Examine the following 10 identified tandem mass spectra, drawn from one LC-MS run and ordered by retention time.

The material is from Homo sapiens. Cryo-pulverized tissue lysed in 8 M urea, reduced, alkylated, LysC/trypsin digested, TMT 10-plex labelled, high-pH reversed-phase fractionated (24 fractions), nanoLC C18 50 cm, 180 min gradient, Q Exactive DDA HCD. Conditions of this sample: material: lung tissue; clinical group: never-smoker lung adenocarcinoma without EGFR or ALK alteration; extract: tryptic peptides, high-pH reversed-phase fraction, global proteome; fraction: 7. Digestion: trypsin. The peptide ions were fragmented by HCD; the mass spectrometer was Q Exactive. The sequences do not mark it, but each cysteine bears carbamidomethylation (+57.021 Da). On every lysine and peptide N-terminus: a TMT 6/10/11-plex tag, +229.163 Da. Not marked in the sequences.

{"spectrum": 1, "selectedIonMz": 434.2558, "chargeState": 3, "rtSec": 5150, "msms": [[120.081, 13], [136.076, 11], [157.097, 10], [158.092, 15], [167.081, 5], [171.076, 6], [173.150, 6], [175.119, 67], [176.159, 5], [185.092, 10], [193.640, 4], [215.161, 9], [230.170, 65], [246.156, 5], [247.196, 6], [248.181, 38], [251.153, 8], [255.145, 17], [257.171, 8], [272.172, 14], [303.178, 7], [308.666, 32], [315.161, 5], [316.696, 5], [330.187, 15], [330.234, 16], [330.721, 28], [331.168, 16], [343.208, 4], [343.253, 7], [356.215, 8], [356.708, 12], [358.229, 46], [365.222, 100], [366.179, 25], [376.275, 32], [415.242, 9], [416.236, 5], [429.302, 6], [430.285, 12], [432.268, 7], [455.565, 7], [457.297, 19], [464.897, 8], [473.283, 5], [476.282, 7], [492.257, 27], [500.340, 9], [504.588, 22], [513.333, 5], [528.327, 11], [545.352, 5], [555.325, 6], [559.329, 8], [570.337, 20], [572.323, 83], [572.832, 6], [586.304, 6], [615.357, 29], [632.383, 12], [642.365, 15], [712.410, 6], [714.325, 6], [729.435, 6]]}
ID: QVDPSITRR
Chance of being right: 0.99
Molecular formula: C52[13C]4H98N17[15N]O17
Source protein: Protein MEMO1 (MEMO1, Q9Y316)
Fragment ions:
PS-CO internal: 157.10
y1-NH3: 158.09
PS-H2O internal: 167.08
y1: 175.12
PS internal: 185.09
tag ion: 230.17
y5++: 316.70
a1: 330.23
y6-H2O++: 356.22
y6-NH3++: 356.71
b1: 358.23
y6++: 365.22
y3-NH3: 415.24
a2: 429.30
y3: 432.27
b2: 457.30
y4-NH3: 528.33
y4: 545.35
PSITR internal: 555.33
b3: 572.32
y5-NH3: 615.36
y5: 632.38
y6-NH3: 712.41
y6: 729.44

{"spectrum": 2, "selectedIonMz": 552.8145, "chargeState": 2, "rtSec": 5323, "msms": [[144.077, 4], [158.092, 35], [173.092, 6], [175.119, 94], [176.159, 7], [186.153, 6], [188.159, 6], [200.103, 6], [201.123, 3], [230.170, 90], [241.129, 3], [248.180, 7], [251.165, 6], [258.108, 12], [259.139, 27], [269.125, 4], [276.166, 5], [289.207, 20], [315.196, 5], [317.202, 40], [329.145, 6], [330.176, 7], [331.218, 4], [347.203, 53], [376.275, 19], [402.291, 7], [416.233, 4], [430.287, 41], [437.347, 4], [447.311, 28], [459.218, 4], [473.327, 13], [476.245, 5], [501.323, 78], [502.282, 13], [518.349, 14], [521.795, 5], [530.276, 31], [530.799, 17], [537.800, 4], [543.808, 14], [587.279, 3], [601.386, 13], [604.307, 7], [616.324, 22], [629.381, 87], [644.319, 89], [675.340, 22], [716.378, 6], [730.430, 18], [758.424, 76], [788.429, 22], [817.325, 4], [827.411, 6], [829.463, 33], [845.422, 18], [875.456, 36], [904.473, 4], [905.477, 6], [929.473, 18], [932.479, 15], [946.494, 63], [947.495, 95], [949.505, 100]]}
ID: SLAQEATR
Chance of being right: 0.99
Molecular formula: C43[13C]4H82N13[15N]O16
Source protein: Laminin subunit gamma-2 (LAMC2, Q13753)
Fragment ions:
y1-NH3: 158.09
AT internal: 173.09
y1: 175.12
AQ internal: 200.10
tag ion: 230.17
QE internal: 258.11
y2-NH3: 259.14
y2: 276.17
a1: 289.21
b1: 317.20
AQE internal: 329.15
y3-NH3: 330.18
y3: 347.20
a2: 402.29
b2: 430.29
y4-NH3: 459.22
a3: 473.33
y4: 476.25
b3: 501.32
parent-H2O++: 543.81
y5-NH3: 587.28
a4: 601.39
y5: 604.31
b4: 629.38
y6: 675.34
a5: 730.43
b5: 758.42
y7: 788.43
b6: 829.46

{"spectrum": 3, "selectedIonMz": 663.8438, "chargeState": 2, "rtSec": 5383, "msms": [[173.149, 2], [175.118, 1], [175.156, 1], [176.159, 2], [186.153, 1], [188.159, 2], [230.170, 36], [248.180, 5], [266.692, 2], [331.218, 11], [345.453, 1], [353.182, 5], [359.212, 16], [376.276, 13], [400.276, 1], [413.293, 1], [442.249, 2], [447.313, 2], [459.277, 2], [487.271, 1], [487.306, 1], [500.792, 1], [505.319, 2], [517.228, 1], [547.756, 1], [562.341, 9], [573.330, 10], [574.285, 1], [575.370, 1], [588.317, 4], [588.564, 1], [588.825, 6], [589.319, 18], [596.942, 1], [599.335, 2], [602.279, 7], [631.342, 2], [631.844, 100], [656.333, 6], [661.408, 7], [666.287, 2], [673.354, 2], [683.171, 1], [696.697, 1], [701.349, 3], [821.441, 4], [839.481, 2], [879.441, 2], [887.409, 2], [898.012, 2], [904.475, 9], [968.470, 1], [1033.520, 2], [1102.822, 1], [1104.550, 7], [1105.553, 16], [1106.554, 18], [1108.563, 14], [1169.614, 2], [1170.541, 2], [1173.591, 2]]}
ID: EM(ox)CVGEK
Chance of being right: 0.99
Molecular formula: C49[13C]8H97N11[15N]2O18S2
Fragment ions:
tag ion: 230.17
a1: 331.22
b1: 359.21
y1: 376.28
b2-CH4SO: 442.25
y2-H2O: 487.31
y2: 505.32
y3: 562.34
b3-CH4SO: 602.28
parent-CH4SO++: 631.84
y4: 661.41
b3: 666.29
b4-CH4SO: 701.35
y5: 821.44
b6-CH4SO: 887.41
y6-CH4SO: 904.48
y6: 968.47

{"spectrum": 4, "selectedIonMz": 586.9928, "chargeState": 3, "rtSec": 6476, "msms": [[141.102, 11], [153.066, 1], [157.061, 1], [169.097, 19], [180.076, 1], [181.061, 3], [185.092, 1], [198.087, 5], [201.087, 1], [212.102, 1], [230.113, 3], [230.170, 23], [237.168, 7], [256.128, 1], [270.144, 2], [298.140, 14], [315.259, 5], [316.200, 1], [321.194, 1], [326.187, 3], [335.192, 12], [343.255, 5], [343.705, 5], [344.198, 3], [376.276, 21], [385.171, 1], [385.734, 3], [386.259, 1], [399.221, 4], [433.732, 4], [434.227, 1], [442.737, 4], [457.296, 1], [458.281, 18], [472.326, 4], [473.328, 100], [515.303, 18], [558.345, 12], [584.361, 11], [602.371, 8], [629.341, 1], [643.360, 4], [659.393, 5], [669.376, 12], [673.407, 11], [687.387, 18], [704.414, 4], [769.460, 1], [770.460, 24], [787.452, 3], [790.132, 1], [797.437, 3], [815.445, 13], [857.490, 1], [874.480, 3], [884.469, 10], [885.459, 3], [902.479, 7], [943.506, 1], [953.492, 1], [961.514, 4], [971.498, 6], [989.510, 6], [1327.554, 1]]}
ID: IDGATQSSPAEPK
Chance of being right: 0.99
Molecular formula: C70[13C]8H129N17[15N]2O26
Source protein: Leucine-rich repeat flightless-interacting protein 1 (LRRFIP1, Q32MZ4)
Fragment ions:
PA-CO internal: 141.10
PA internal: 169.10
SP internal: 185.09
AE internal: 201.09
TQ-H2O internal: 212.10
TQ internal: 230.11
tag ion: 230.17
y2++: 237.17
SPA internal: 256.13
PAE internal: 298.14
a1: 315.26
b1: 343.26
y1: 376.28
SPAE internal: 385.17
y5++: 385.73
b2: 458.28
y2: 473.33
b3: 515.30
y3-H2O: 584.36
y3: 602.37
a5: 659.39
b5-H2O: 669.38
y4: 673.41
b5: 687.39
y5: 770.46
a6: 787.45
b6-H2O: 797.44
b6: 815.45
y6: 857.49
a7: 874.48
b7-H2O: 884.47
b7-NH3: 885.46
b7: 902.48
a8: 961.51
b8-H2O: 971.50
b8: 989.51

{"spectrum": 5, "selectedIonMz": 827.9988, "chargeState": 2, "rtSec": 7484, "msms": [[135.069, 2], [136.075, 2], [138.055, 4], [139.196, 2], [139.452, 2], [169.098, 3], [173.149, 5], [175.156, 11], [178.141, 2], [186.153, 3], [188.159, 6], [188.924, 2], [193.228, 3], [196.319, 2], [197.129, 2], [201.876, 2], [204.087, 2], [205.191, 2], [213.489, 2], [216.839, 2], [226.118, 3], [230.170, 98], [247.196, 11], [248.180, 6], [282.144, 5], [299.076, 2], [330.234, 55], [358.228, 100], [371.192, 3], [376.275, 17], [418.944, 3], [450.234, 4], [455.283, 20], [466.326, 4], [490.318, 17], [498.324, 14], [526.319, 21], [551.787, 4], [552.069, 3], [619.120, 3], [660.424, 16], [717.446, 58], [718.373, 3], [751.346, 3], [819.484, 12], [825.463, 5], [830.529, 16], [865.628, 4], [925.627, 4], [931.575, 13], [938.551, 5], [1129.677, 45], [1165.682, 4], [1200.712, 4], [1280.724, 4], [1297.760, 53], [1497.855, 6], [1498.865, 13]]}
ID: QPAPTTIGGLNK
Chance of being right: 0.99
Molecular formula: C68[13C]8H129N17[15N]2O21
Source protein: Microtubule-associated protein 4 (MAP4, P27816)
Fragment ions:
PA internal: 169.10
tag ion: 230.17
a1: 330.23
b1: 358.23
APTT internal: 371.19
y1: 376.28
b2: 455.28
y2: 490.32
a3: 498.32
b3: 526.32
y4: 660.42
y5: 717.45
parent-NH3++: 819.48
b6: 825.46
y6: 830.53
y7: 931.58
b7: 938.55
y9: 1129.68
b10: 1165.68
y10: 1200.71
y11: 1297.76

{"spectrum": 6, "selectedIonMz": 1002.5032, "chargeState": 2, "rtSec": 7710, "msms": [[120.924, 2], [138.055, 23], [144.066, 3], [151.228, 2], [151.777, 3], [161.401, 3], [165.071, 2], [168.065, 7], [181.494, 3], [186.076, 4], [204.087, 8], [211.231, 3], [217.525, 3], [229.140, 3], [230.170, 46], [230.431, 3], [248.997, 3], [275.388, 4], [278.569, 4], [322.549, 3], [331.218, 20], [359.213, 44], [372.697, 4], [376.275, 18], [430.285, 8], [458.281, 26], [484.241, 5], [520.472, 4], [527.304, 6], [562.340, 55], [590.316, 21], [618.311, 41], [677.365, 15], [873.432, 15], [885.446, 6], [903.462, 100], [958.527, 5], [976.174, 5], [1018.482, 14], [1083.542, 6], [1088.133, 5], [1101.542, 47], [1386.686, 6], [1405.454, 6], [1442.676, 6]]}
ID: EVCPSAIDPEDGEK
Chance of being right: 0.99
Molecular formula: C79[13C]8H140N18[15N]2O31S
Source protein: Autophagy protein 5 (ATG5, Q9H1Y0)
Fragment ions:
tag ion: 230.17
a1: 331.22
b1: 359.21
y1: 376.28
a2: 430.29
b2: 458.28
PSAID internal: 484.24
y3: 562.34
a3: 590.32
b3: 618.31
y4: 677.37
b6: 873.43
y6-H2O: 885.45
y6: 903.46
y7: 1018.48
b8-H2O: 1083.54
b8: 1101.54
y11: 1386.69
b11: 1442.68

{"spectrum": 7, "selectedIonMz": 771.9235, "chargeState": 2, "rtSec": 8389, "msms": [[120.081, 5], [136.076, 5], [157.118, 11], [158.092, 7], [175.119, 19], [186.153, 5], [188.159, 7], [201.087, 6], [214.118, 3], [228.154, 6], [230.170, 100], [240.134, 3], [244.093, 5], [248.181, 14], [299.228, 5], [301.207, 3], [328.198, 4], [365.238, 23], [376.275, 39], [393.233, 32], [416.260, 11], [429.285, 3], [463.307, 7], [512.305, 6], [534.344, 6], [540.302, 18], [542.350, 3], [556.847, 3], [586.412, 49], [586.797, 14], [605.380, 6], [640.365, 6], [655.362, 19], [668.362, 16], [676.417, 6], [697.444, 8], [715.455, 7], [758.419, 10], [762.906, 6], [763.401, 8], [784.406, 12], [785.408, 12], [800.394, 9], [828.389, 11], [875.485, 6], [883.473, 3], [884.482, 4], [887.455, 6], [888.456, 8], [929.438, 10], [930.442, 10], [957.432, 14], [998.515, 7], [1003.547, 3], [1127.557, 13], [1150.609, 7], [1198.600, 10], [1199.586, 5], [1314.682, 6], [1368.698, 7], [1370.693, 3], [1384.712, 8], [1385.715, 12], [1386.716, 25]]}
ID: YFQCEPLK
Chance of being right: 0.99
Molecular formula: C66[13C]8H113N13[15N]2O18S
Source protein: CAP-Gly domain-containing linker protein 1 (CLIP1, P30622)
Fragment ions:
F immonium: 120.08
Y immonium: 136.08
tag ion: 230.17
a1: 365.24
y1: 376.28
b1: 393.23
a2: 512.31
b2: 540.30
y3: 586.41
a3: 640.37
b3: 668.36
y4-H2O: 697.44
y4: 715.46
a4: 800.39
b4: 828.39
y5: 875.49
a5: 929.44
a5 M+1: 930.44
b5: 957.43
y6: 1003.55
y7: 1150.61

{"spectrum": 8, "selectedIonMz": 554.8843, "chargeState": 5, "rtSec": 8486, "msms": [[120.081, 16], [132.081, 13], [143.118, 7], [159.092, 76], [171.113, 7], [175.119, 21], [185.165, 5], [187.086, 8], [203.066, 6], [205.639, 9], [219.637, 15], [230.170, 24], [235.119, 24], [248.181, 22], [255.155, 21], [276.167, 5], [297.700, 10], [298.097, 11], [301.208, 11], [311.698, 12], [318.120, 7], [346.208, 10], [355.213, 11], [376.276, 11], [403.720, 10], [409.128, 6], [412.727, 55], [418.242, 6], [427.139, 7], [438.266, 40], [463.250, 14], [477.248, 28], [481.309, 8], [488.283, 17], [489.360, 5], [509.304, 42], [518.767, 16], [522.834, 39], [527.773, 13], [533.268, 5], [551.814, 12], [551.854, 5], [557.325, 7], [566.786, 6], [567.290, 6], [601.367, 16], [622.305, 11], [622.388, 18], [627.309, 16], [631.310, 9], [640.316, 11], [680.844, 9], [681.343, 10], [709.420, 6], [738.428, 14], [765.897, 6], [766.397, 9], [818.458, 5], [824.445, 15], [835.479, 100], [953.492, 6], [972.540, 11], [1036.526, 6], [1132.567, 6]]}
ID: AHALSDETWGLVECHPHLALER
Chance of being right: 0.99
Molecular formula: C119[13C]4H189N34[15N]O36S
Source protein: Growth factor receptor-bound protein 7 (GRB7, Q14451)
Fragment ions:
GL-CO internal: 143.12
W immonium: 159.09
GL internal: 171.11
y1: 175.12
SD internal: 203.07
b2++: 219.64
tag ion: 230.17
HP internal: 235.12
b3++: 255.16
CH internal: 298.10
b1: 301.21
b4++: 311.70
b5-H2O++: 346.21
b5++: 355.21
b6-H2O++: 403.72
ECH-H2O internal: 409.13
b6++: 412.73
y7++: 418.24
ECH internal: 427.14
b2: 438.27
b7++: 477.25
a3: 481.31
y4: 488.28
b3: 509.30
b8-H2O++: 518.77
b8++: 527.77
y9++: 566.79
y9++ M+1: 567.29
y5: 601.37
y10-H2O++: 622.31
b4: 622.39
y10++: 631.31
b10-H2O++: 640.32
y11++: 680.84
y11++ M+1: 681.34
b5: 709.42
y6: 738.43
y13++: 765.90
y13++ M+1: 766.40
y7-NH3: 818.46
b6: 824.45
y7: 835.48
b7: 953.49
y8: 972.54
b8-H2O: 1036.53
y9: 1132.57

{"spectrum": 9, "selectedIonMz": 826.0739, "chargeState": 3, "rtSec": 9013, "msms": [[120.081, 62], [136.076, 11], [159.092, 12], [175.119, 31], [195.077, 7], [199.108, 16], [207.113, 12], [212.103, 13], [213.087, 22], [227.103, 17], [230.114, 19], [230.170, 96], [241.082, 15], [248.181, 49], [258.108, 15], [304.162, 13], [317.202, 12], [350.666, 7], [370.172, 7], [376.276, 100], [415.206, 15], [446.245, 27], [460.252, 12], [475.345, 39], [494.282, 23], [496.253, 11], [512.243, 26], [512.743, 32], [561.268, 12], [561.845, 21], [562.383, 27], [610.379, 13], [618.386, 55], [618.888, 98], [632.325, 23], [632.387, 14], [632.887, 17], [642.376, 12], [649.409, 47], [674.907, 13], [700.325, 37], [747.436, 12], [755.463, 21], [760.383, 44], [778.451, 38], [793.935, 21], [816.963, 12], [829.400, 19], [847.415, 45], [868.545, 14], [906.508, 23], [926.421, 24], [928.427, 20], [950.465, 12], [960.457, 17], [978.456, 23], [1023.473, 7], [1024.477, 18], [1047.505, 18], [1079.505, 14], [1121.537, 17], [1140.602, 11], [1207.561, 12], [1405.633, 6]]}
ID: SEWQSMTQESFQESSVK
Chance of being right: 0.99
Molecular formula: C101[13C]8H168N24[15N]2O37S
Source protein: SUN domain-containing protein 2 (SUN2, Q9UH99)
Fragment ions:
F immonium: 120.08
W immonium: 159.09
tag ion: 230.17
b1: 317.20
y1: 376.28
b2: 446.25
y2: 475.35
b3: 632.33
y4-NH3: 632.39
y4: 649.41
b4: 760.38
y5: 778.45
b5-H2O: 829.40
b5: 847.42
y6: 906.51
a6: 950.47
b6: 978.46
b7: 1079.51
y8: 1140.60
b8: 1207.56
b10-H2O: 1405.63

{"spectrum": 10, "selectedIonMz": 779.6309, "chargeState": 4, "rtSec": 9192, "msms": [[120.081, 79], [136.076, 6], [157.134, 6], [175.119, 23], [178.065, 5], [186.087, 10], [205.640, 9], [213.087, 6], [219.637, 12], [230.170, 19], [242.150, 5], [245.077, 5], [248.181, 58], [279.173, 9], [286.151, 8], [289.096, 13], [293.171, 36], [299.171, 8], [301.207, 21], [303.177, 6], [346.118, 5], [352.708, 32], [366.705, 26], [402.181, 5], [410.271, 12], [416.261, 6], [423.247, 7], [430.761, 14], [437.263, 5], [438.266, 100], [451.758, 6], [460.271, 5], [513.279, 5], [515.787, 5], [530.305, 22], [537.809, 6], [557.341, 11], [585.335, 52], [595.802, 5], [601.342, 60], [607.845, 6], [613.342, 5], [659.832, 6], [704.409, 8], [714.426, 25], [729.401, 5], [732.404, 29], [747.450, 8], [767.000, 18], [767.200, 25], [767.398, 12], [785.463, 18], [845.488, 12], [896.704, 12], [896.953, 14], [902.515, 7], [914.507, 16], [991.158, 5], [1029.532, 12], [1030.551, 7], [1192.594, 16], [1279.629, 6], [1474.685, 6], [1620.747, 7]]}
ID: AHFFLGQCQLEM(ox)ESYDEAIANLQR
Chance of being right: 0.90
Molecular formula: C133[13C]4H208N35[15N]O43S2
Source protein: E3 ubiquitin-protein ligase CHIP (STUB1, Q9UNE7)
Fragment ions:
F immonium: 120.08
Y immonium: 136.08
y1: 175.12
GQ internal: 186.09
b2++: 219.64
tag ion: 230.17
QL internal: 242.15
DE internal: 245.08
y2-NH3: 286.15
QC internal: 289.10
b3++: 293.17
LGQ internal: 299.17
b1: 301.21
y2: 303.18
GQC internal: 346.12
b4++: 366.71
CQL internal: 402.18
a2: 410.27
y3: 416.26
b5++: 423.25
b2: 438.27
b6++: 451.76
y4-NH3: 513.28
b7++: 515.79
y4: 530.31
a3: 557.34
b3: 585.34
b8++: 595.80
y5: 601.34
b9++: 659.83
a4: 704.41
y6: 714.43
b4: 732.40
y7: 785.46
b5: 845.49
b6: 902.52
y8: 914.51
y9: 1029.53
y10: 1192.59
y11: 1279.63
y14-CH4SO: 1620.75